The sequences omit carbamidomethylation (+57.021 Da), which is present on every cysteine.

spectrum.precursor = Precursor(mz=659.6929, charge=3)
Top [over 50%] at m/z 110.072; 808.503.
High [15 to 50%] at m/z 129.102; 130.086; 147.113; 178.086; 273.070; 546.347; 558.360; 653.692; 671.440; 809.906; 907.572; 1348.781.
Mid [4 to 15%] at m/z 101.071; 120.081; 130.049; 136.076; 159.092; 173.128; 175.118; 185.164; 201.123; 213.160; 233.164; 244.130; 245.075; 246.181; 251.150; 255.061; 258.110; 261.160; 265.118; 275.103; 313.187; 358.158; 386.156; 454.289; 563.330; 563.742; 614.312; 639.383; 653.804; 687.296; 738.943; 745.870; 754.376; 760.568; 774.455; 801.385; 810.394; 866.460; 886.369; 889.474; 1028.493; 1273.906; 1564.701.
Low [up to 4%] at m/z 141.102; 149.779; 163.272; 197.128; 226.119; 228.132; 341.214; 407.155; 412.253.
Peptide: (+42.01)-DDLDKAADLAVHLAQIVK (prob. 0.80)
Measured neutral mass: 1976.057 Da
Peak assignments:
  101.071 imm Q
  110.072 imm H
  129.102 y1-H2O
  130.049 a1
  130.086 y1-NH3
  147.113 y1
  185.164 int IV-CO
  213.160 int IV
  244.130 int DK
  245.075 a2
  246.181 y2
  251.150 int HL
  255.061 b2-H2O
  258.110 int AAD
  273.070 b2
  313.187 int LAQ
  358.158 a3
  386.156 b3
  412.253 int AQIV
  454.289 y8++
  546.347 y10++
  558.360 y5
  639.383 y12++
  653.692 prec-H2O+++
  671.440 y6
  738.943 y14++
  745.870 b14++
  801.385 b15-NH3++
  808.503 y7
  809.906 b15++
  866.460 b16++
  886.369 b8
  907.572 y8
  1348.781 y13

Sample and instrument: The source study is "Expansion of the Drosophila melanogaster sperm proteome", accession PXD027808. The specimen is from Drosophila melanogaster. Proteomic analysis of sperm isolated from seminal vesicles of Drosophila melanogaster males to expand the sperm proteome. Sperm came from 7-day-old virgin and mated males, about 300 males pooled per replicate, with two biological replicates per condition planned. Experimental condition: strain: w1118; material: sperm from seminal vesicles; time: 7 days old; medium: cornmeal medium. Cleavage enzyme: trypsin. The data come from Q Exactive.